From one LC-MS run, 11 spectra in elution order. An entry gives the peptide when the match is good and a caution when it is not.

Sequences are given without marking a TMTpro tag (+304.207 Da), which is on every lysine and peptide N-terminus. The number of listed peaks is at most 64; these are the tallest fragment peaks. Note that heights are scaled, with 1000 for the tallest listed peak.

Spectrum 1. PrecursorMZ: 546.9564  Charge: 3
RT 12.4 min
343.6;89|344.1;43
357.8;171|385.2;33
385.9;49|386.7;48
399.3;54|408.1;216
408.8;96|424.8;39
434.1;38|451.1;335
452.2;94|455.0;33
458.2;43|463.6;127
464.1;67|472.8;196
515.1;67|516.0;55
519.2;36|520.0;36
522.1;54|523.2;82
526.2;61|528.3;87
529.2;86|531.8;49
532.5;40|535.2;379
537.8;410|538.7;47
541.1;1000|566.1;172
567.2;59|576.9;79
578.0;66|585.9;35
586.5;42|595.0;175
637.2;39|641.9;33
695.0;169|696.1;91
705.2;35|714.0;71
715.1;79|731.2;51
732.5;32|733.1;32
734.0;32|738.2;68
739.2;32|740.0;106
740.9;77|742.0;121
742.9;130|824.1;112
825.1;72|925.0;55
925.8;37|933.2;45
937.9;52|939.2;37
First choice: NTGHTEEDK
Match confidence: favoured, 80%
Identified fragments:
343.6;89 n/a|344.1;43 n/a
357.8;171 b4++|385.2;33 n/a
385.9;49 n/a|386.7;48 n/a
399.3;54 n/a|408.1;216 b5++
408.8;96 n/a|424.8;39 n/a
434.1;38 n/a|451.1;335 y1
452.2;94 y1 isotope|455.0;33 n/a
458.2;43 n/a|463.6;127 b6-H2O++ or y5++
464.1;67 n/a|472.8;196 b6++
515.1;67 n/a|516.0;55 n/a
519.2;36 n/a|520.0;36 b2
522.1;54 n/a|523.2;82 n/a
526.2;61 n/a|528.3;87 n/a
529.2;86 n/a|531.8;49 n/a
532.5;40 n/a|535.2;379 n/a
537.8;410 n/a|538.7;47 n/a
541.1;1000 p-H2O+++|566.1;172 y2
567.2;59 y2 isotope|576.9;79 b3
578.0;66 n/a|585.9;35 n/a
586.5;42 n/a|595.0;175 b8++
637.2;39 n/a|641.9;33 n/a
695.0;169 y3|696.1;91 y3 isotope
705.2;35 n/a|714.0;71 b4
715.1;79 n/a|731.2;51 n/a
732.5;32 n/a|733.1;32 n/a
734.0;32 n/a|738.2;68 n/a
739.2;32 n/a|740.0;106 n/a
740.9;77 n/a|742.0;121 n/a
742.9;130 n/a|824.1;112 y4
825.1;72 y4 isotope|925.0;55 n/a
925.8;37 n/a|933.2;45 n/a
937.9;52 n/a|939.2;37 n/a

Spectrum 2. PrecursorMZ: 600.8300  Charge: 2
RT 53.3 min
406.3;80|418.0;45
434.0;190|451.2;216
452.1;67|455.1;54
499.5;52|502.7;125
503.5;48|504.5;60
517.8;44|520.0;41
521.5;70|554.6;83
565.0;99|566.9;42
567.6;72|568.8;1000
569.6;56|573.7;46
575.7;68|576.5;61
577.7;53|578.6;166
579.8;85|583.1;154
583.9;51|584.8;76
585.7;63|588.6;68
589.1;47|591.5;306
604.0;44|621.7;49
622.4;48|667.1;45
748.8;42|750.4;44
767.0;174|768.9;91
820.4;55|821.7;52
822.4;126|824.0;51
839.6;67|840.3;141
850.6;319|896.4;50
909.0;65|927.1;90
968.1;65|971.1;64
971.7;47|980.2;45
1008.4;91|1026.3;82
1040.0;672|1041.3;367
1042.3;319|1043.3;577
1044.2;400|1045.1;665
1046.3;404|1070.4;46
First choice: ESTFASVR
Match confidence: favoured, 65%
Identified fragments:
406.3;80 a1|418.0;45 n/a
434.0;190 b1|451.2;216 n/a
452.1;67 n/a|455.1;54 n/a
499.5;52 n/a|502.7;125 n/a
503.5;48 n/a|504.5;60 n/a
517.8;44 n/a|520.0;41 n/a
521.5;70 n/a|554.6;83 n/a
565.0;99 n/a|566.9;42 n/a
567.6;72 n/a|568.8;1000 n/a
569.6;56 n/a|573.7;46 n/a
575.7;68 n/a|576.5;61 n/a
577.7;53 n/a|578.6;166 n/a
579.8;85 n/a|583.1;154 n/a
583.9;51 n/a|584.8;76 n/a
585.7;63 n/a|588.6;68 n/a
589.1;47 n/a|591.5;306 p-H2O++
604.0;44 b3-H2O|621.7;49 n/a
622.4;48 n/a|667.1;45 n/a
748.8;42 n/a|750.4;44 n/a
767.0;174 y7|768.9;91 n/a
820.4;55 n/a|821.7;52 n/a
822.4;126 b5-H2O|824.0;51 n/a
839.6;67 n/a|840.3;141 b5
850.6;319 n/a|896.4;50 n/a
909.0;65 n/a|927.1;90 b6
968.1;65 n/a|971.1;64 n/a
971.7;47 n/a|980.2;45 n/a
1008.4;91 b7-H2O|1026.3;82 b7
1040.0;672 n/a|1041.3;367 n/a
1042.3;319 n/a|1043.3;577 n/a
1044.2;400 n/a|1045.1;665 n/a
1046.3;404 n/a|1070.4;46 n/a

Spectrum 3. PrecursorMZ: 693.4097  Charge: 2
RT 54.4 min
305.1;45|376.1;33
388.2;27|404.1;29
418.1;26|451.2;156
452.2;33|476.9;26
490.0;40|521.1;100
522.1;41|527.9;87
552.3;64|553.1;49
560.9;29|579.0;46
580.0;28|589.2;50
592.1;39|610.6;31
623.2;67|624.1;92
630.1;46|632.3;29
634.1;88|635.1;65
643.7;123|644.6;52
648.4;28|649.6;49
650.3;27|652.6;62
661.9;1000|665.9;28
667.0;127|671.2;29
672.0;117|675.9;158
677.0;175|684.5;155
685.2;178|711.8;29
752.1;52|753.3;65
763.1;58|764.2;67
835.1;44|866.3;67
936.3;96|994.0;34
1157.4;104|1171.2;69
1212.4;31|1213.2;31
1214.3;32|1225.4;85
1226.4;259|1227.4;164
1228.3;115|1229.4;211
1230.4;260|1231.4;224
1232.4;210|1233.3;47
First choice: SEIEATK
Match confidence: favoured, 65%
Identified fragments:
305.1;45 n/a|376.1;33 n/a
388.2;27 n/a|404.1;29 n/a
418.1;26 n/a|451.2;156 y1
452.2;33 y1 isotope|476.9;26 n/a
490.0;40 n/a|521.1;100 b2
522.1;41 b2 isotope|527.9;87 n/a
552.3;64 y2|553.1;49 n/a
560.9;29 n/a|579.0;46 n/a
580.0;28 n/a|589.2;50 n/a
592.1;39 n/a|610.6;31 n/a
623.2;67 y3|624.1;92 n/a
630.1;46 n/a|632.3;29 n/a
634.1;88 b3|635.1;65 n/a
643.7;123 n/a|644.6;52 n/a
648.4;28 n/a|649.6;49 n/a
650.3;27 n/a|652.6;62 n/a
661.9;1000 n/a|665.9;28 n/a
667.0;127 n/a|671.2;29 n/a
672.0;117 n/a|675.9;158 n/a
677.0;175 n/a|684.5;155 p-H2O++
685.2;178 n/a|711.8;29 n/a
752.1;52 n/a|753.3;65 n/a
763.1;58 n/a|764.2;67 n/a
835.1;44 n/a|866.3;67 n/a
936.3;96 n/a|994.0;34 n/a
1157.4;104 n/a|1171.2;69 n/a
1212.4;31 n/a|1213.2;31 n/a
1214.3;32 n/a|1225.4;85 n/a
1226.4;259 n/a|1227.4;164 n/a
1228.3;115 n/a|1229.4;211 n/a
1230.4;260 n/a|1231.4;224 n/a
1232.4;210 n/a|1233.3;47 n/a

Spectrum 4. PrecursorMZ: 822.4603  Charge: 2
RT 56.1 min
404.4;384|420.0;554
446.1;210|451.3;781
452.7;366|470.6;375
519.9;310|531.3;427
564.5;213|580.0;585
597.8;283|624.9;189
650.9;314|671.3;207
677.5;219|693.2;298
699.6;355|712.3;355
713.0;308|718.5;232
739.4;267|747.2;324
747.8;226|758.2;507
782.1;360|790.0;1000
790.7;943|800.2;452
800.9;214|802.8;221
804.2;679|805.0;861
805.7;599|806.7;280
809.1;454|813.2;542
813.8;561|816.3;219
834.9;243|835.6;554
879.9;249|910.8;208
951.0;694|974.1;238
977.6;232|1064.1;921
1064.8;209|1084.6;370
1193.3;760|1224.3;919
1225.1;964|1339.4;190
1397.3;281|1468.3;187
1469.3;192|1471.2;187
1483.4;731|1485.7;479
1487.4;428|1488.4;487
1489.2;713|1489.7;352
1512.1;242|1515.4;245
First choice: no confident match

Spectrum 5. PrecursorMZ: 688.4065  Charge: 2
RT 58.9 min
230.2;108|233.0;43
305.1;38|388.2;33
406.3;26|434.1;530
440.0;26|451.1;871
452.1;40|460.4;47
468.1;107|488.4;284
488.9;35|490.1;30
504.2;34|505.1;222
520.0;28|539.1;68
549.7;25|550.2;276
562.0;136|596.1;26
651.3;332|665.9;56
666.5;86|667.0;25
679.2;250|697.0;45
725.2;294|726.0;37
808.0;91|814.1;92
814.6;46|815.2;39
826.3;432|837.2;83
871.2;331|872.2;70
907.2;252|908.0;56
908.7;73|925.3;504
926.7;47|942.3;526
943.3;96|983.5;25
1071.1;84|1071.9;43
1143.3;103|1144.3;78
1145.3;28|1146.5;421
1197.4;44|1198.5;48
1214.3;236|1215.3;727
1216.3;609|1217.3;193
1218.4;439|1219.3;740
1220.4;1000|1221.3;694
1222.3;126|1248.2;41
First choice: EAGYTVK
Match confidence: probable, 85%
Elemental formula: C50[13C]14H104N10[15N]4O18 | Precursor error: -1.4 ppm | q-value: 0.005 | Organism: Bacillus phage
Identified fragments:
230.2;108 n/a|233.0;43 n/a
305.1;38 n/a|388.2;33 n/a
406.3;26 n/a|434.1;530 b1
440.0;26 n/a|451.1;871 y1
452.1;40 y1 isotope|460.4;47 n/a
468.1;107 n/a|488.4;284 n/a
488.9;35 n/a|490.1;30 n/a
504.2;34 n/a|505.1;222 b2
520.0;28 n/a|539.1;68 n/a
549.7;25 n/a|550.2;276 y2
562.0;136 b3|596.1;26 n/a
651.3;332 y3|665.9;56 n/a
666.5;86 n/a|667.0;25 n/a
679.2;250 p-H2O++|697.0;45 n/a
725.2;294 b4|726.0;37 n/a
808.0;91 n/a|814.1;92 n/a
814.6;46 n/a|815.2;39 n/a
826.3;432 b5|837.2;83 n/a
871.2;331 y5|872.2;70 y5 isotope
907.2;252 b6-H2O|908.0;56 n/a
908.7;73 n/a|925.3;504 b6
926.7;47 n/a|942.3;526 y6
943.3;96 y6 isotope|983.5;25 n/a
1071.1;84 n/a|1071.9;43 n/a
1143.3;103 n/a|1144.3;78 n/a
1145.3;28 n/a|1146.5;421 n/a
1197.4;44 n/a|1198.5;48 n/a
1214.3;236 n/a|1215.3;727 n/a
1216.3;609 n/a|1217.3;193 n/a
1218.4;439 n/a|1219.3;740 n/a
1220.4;1000 n/a|1221.3;694 n/a
1222.3;126 n/a|1248.2;41 n/a

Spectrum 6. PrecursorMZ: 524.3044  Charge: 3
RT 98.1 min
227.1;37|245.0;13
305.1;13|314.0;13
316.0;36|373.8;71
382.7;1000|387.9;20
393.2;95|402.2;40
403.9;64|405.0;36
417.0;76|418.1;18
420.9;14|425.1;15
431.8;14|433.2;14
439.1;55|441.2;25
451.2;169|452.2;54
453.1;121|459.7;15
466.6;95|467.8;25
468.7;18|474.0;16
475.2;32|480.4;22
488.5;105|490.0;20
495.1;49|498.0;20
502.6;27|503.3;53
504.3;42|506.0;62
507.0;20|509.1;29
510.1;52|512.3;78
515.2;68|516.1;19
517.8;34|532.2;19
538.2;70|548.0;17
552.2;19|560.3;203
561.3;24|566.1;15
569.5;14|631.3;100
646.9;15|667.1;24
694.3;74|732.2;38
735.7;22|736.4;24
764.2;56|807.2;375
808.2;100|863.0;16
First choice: unknown

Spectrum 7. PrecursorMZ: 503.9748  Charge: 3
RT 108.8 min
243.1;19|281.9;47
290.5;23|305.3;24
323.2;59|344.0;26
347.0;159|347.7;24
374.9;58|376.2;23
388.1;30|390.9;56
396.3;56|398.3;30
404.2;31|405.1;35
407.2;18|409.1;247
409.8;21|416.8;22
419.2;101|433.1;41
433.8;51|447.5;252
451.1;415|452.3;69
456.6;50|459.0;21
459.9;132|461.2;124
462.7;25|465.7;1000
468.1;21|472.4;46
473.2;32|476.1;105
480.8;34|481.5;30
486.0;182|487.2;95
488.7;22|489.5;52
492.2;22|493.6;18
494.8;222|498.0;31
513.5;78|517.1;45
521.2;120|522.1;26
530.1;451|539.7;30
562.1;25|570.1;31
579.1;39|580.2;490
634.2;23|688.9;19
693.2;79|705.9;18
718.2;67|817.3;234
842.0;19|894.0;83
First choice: NIGEVIEK
Match confidence: probable, 95%
Elemental formula: C55[13C]14H118N12[15N]4O20 | Precursor error: -2.2 ppm | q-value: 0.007
Identified fragments:
243.1;19 n/a|281.9;47 n/a
290.5;23 n/a|305.3;24 n/a
323.2;59 n/a|344.0;26 n/a
347.0;159 y3++|347.7;24 n/a
374.9;58 n/a|376.2;23 n/a
388.1;30 n/a|390.9;56 n/a
396.3;56 n/a|398.3;30 n/a
404.2;31 n/a|405.1;35 n/a
407.2;18 n/a|409.1;247 b5++
409.8;21 n/a|416.8;22 n/a
419.2;101 b1|433.1;41 n/a
433.8;51 n/a|447.5;252 n/a
451.1;415 y1|452.3;69 y1 isotope
456.6;50 n/a|459.0;21 n/a
459.9;132 n/a|461.2;124 n/a
462.7;25 n/a|465.7;1000 b6++
468.1;21 n/a|472.4;46 n/a
473.2;32 n/a|476.1;105 n/a
480.8;34 n/a|481.5;30 n/a
486.0;182 n/a|487.2;95 n/a
488.7;22 n/a|489.5;52 n/a
492.2;22 n/a|493.6;18 n/a
494.8;222 n/a|498.0;31 n/a
513.5;78 n/a|517.1;45 n/a
521.2;120 b7-H2O++|522.1;26 n/a
530.1;451 b7++|539.7;30 n/a
562.1;25 n/a|570.1;31 n/a
579.1;39 n/a|580.2;490 y2
634.2;23 n/a|688.9;19 n/a
693.2;79 n/a|705.9;18 n/a
718.2;67 b4|817.3;234 b5
842.0;19 n/a|894.0;83 n/a

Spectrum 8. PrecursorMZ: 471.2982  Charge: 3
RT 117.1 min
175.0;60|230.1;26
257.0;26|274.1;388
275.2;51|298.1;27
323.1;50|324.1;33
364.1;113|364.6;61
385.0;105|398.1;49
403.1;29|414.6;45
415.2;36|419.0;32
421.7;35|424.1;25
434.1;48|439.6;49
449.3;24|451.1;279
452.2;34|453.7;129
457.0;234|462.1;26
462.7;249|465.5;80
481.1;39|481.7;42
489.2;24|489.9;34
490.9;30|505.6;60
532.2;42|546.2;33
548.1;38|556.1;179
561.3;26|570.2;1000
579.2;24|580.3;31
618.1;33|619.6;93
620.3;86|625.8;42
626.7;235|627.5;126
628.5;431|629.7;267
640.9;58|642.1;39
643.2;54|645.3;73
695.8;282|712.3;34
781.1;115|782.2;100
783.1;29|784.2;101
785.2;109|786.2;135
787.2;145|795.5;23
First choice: unknown

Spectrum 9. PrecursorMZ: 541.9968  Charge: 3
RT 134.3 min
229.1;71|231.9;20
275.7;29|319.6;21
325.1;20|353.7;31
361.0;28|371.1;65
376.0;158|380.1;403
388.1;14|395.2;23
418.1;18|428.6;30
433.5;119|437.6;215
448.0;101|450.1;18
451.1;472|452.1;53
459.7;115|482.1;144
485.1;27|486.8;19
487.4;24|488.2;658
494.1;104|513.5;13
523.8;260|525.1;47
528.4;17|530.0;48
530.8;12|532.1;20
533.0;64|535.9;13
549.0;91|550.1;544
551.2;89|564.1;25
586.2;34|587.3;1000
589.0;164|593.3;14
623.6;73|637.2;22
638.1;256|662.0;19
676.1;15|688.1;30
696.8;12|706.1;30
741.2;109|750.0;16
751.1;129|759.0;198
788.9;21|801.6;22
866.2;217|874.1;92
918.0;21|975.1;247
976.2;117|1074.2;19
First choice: ELELEGVVK
Match confidence: favoured, 70%
Identified fragments:
229.1;71 n/a|231.9;20 n/a
275.7;29 y2++|319.6;21 n/a
325.1;20 y3++|353.7;31 y4++
361.0;28 n/a|371.1;65 n/a
376.0;158 n/a|380.1;403 n/a
388.1;14 n/a|395.2;23 b4++
418.1;18 n/a|428.6;30 n/a
433.5;119 n/a|437.6;215 n/a
448.0;101 n/a|450.1;18 n/a
451.1;472 y1|452.1;53 y1 isotope
459.7;115 b5++|482.1;144 n/a
485.1;27 n/a|486.8;19 n/a
487.4;24 n/a|488.2;658 b6++
494.1;104 n/a|513.5;13 n/a
523.8;260 n/a|525.1;47 n/a
528.4;17 n/a|530.0;48 n/a
530.8;12 n/a|532.1;20 n/a
533.0;64 n/a|535.9;13 n/a
549.0;91 n/a|550.1;544 y2
551.2;89 y2 isotope|564.1;25 n/a
586.2;34 n/a|587.3;1000 b8++
589.0;164 n/a|593.3;14 n/a
623.6;73 n/a|637.2;22 n/a
638.1;256 n/a|662.0;19 n/a
676.1;15 n/a|688.1;30 n/a
696.8;12 n/a|706.1;30 y4
741.2;109 n/a|750.0;16 n/a
751.1;129 n/a|759.0;198 n/a
788.9;21 n/a|801.6;22 n/a
866.2;217 n/a|874.1;92 n/a
918.0;21 n/a|975.1;247 n/a
976.2;117 n/a|1074.2;19 n/a

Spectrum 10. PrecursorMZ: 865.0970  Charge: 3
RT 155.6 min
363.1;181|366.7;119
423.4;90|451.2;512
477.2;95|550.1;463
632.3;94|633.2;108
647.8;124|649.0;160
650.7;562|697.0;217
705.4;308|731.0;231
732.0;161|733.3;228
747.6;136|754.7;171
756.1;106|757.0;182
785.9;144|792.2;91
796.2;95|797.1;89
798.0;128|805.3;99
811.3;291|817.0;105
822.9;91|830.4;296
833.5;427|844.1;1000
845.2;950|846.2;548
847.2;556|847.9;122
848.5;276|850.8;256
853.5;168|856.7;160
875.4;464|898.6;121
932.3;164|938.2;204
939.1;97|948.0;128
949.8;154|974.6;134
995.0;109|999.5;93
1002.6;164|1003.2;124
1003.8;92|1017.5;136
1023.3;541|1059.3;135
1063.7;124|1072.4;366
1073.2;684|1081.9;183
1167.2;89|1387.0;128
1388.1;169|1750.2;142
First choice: not identified

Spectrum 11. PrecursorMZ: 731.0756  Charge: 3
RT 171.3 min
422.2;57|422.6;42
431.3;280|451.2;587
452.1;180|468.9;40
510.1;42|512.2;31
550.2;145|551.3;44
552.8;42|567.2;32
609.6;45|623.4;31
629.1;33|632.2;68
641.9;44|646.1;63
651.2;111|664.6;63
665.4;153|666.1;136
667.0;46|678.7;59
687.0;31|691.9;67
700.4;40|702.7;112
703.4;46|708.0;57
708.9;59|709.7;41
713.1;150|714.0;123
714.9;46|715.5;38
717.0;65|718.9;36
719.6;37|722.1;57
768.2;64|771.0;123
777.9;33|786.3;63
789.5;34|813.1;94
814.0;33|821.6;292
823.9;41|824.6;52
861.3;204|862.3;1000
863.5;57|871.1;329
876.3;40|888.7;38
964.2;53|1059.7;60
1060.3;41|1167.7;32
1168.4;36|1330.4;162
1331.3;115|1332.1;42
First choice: IDGYALDDYPLTVK
Match confidence: probable, 90%
Elemental formula: C89[13C]14H161N17[15N]4O30 | Precursor error: -0.9 ppm | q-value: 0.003
Identified fragments:
422.2;57 n/a|422.6;42 n/a
431.3;280 y5++|451.2;587 y1
452.1;180 y1 isotope|468.9;40 n/a
510.1;42 n/a|512.2;31 n/a
550.2;145 y2|551.3;44 y2 isotope
552.8;42 n/a|567.2;32 n/a
609.6;45 n/a|623.4;31 n/a
629.1;33 n/a|632.2;68 n/a
641.9;44 n/a|646.1;63 n/a
651.2;111 y3|664.6;63 n/a
665.4;153 b9++|666.1;136 n/a
667.0;46 n/a|678.7;59 n/a
687.0;31 n/a|691.9;67 n/a
700.4;40 n/a|702.7;112 n/a
703.4;46 n/a|708.0;57 n/a
708.9;59 n/a|709.7;41 n/a
713.1;150 n/a|714.0;123 n/a
714.9;46 n/a|715.5;38 n/a
717.0;65 n/a|718.9;36 n/a
719.6;37 n/a|722.1;57 n/a
768.2;64 n/a|771.0;123 b11++
777.9;33 n/a|786.3;63 n/a
789.5;34 n/a|813.1;94 n/a
814.0;33 n/a|821.6;292 b12++
823.9;41 n/a|824.6;52 n/a
861.3;204 y5|862.3;1000 b13-H2O++ or b13-NH3++
863.5;57 n/a|871.1;329 b13++
876.3;40 n/a|888.7;38 n/a
964.2;53 n/a|1059.7;60 n/a
1060.3;41 n/a|1167.7;32 n/a
1168.4;36 n/a|1330.4;162 b9
1331.3;115 b9 isotope|1332.1;42 n/a

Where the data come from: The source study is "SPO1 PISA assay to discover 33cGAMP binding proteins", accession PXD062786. The sample was prepared from Bacillus phage SPO1. The study asks which proteins in Bacillus phage SPO1-infected cell lysate bind the bacterial immune signal 3′3′-cGAMP, as part of discovering the anti-CBASS protein Acb4. Lysates were incubated with buffer, 3′3′-cGAMP or 3′3′-cGG, heated across a temperature gradient, and the soluble proteins were compared by TMT-multiplexed proteome integral solubility alteration (PISA) proteomics. Infected lysate plus ligand (200 µM) heated 48–58 °C; soluble fraction reduced, alkylated, precipitated, trypsin/LysC digested, TMTpro 16-plex labelled, pooled, high-pH fractionated (6); Orbitrap Eclipse with FAIMS, 180-min nanoLC, SPS-MS3 quantification. Sample details: material: phage-infected cell lysate; extract: soluble protein after heat treatment (PISA); multiplexed conditions: buffer control, 3′3′-cGAMP 200 µM, 3′3′-cGG 200 µM; heat gradient 48–58 °C. Proteins were digested with trypsin. Note that the data were acquired on Orbitrap Eclipse with CID fragmentation. Low-resolution MS/MS; allow 0.5 m/z on fragment masses.